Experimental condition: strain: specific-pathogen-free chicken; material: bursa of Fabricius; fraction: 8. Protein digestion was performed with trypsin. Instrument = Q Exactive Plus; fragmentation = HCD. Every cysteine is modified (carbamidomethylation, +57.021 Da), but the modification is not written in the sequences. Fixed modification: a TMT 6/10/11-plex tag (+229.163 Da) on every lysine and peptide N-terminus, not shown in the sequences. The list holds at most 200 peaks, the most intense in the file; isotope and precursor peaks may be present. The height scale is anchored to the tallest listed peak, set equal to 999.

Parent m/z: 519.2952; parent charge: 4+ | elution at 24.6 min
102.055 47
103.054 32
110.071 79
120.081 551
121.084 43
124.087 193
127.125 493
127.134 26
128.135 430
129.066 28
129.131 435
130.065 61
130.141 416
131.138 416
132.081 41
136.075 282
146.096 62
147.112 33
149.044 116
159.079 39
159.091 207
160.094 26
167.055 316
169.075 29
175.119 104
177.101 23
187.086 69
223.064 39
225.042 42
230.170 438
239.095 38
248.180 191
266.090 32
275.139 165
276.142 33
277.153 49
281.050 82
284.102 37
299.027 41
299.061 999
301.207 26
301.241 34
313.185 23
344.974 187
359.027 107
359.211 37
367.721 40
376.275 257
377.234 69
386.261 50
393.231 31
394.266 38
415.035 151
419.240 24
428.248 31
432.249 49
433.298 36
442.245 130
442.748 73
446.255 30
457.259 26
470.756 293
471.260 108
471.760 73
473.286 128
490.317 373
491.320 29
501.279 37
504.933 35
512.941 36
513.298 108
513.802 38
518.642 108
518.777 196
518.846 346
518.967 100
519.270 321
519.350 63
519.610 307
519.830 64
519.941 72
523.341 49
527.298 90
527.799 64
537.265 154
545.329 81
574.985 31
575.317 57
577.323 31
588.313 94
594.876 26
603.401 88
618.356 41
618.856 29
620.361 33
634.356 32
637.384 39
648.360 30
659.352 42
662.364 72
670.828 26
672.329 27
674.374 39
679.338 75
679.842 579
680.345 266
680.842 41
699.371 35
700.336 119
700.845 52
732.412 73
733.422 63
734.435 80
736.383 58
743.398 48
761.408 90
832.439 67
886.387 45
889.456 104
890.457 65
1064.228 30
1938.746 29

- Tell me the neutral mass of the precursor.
  By the relation M = (m/z − 1.00728) × 4, M is 2073.152 Da.

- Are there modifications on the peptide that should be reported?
  No modification to report.

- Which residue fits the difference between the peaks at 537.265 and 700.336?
  Peak-to-peak difference 163.071; matches tyrosine (Y), residue mass 163.063.

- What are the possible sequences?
  FCYADKDLINK (99%)

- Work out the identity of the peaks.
  120.081: imm(F)
121.084: imm(F) iso1
127.125: reporter
127.134: reporter
128.135: reporter
129.131: reporter
130.141: reporter
131.138: reporter
136.075: imm(Y)
230.170: intact tag
376.275: y1
377.234: b1
473.286: y2-NH3
490.317: y2
491.320: y2 iso1
513.298: y9+++
537.265: b2
588.313: internal DKD
603.401: y3
659.352: internal ADKD
670.828: b7-H2O++
672.329: a3
679.842: b7++
680.345: b7++ iso1
680.842: b7++ iso2
700.336: b3
736.383: b8++
886.387: b5

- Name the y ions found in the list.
  y1, y2, y3 and y9.